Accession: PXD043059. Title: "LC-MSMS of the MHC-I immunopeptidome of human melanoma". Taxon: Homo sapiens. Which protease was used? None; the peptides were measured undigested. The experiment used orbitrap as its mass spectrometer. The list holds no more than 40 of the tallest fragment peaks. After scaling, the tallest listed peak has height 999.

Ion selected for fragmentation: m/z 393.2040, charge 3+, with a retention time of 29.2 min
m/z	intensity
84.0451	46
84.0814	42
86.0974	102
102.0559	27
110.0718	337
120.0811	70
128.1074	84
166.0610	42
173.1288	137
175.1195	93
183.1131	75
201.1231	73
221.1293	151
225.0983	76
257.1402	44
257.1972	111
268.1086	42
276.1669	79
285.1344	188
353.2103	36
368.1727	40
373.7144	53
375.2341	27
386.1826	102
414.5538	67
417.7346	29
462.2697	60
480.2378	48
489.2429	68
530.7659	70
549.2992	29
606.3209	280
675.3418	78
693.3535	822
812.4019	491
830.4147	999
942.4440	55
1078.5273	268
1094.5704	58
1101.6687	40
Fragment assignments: immonium H at 110.07; immonium F at 120.08; a2 at 173.13; y1 at 175.12; b2-H2O at 183.11; b2 at 201.12; internal HS at 225.10; internal FH-CO at 257.14; y2 at 276.17; internal FH at 285.13; internal TFH-H2O at 368.17; y3 at 375.23; internal TFH at 386.18; y4 at 462.27; y9-H2O++ at 480.24; y9++ at 489.24; y10-H2O++ at 530.77; y5 at 549.30; y6 at 606.32; y7-H2O at 675.34; y7 at 693.35; y8-H2O at 812.40; y8 at 830.41; y10 at 1078.53
Sequence: VTFHSGSSVTR
Confidence in the match: 0.99
Calculated mass: 1176.5887 Da
Share of listed intensity explained: 82%
Protein: Dual serine/threonine and tyrosine protein kinase (DSTYK, Q6XUX3)
Organism: Homo sapiens
Stretches of unproven order: none